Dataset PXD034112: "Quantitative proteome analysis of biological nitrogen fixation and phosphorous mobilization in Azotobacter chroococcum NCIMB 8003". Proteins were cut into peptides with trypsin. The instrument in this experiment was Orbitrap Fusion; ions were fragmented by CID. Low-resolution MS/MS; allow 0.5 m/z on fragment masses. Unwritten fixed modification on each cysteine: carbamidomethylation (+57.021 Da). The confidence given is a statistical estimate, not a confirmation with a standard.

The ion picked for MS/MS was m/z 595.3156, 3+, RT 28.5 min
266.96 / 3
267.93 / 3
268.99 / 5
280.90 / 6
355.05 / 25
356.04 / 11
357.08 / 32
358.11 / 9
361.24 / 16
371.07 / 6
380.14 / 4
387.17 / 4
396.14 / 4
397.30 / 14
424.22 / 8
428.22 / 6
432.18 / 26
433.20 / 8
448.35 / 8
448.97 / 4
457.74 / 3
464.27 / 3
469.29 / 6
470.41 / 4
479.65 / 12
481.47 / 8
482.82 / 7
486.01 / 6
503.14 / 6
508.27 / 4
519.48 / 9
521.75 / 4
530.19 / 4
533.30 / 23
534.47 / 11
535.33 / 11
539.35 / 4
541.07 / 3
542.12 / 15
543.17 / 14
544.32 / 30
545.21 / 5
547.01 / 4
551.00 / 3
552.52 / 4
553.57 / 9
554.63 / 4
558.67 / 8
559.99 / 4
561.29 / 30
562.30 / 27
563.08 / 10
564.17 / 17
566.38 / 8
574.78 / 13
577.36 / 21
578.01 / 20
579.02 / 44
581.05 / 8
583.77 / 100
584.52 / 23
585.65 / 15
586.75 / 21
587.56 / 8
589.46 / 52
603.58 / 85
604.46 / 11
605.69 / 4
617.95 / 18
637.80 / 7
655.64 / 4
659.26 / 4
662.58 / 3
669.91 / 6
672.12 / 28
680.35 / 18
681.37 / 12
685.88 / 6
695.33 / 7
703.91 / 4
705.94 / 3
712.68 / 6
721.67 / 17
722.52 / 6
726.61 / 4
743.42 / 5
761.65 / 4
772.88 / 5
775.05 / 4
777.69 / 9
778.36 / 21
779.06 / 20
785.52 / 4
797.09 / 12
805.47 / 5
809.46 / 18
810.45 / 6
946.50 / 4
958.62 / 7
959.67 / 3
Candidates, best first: {"QTIVHPGNKEFTAGER": "secure"}
Elemental formula: C77H122N24O25 | Precursor error: +13.3 ppm | Share of listed intensity explained: 29% | Bond coverage: 9 of 15 | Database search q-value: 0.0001 | Order not shown by the fragments: Q1-T2, P6-K9, G14-R16
Interpreted peaks:
y3 +GER 361.24
y4 +A 432.18
y5 +T 533.30
y6 +F 680.35
y7 +E 809.46
y11²⁺ 603.58
y12²⁺ +H 672.12
y13²⁺ +V 721.67
y14²⁺ +I 778.36
b5-H2O 561.29
b8²⁺ or b4-H2O 424.22
precursor-H2O³⁺ 589.46
y4+i 433.20
y7+i 810.45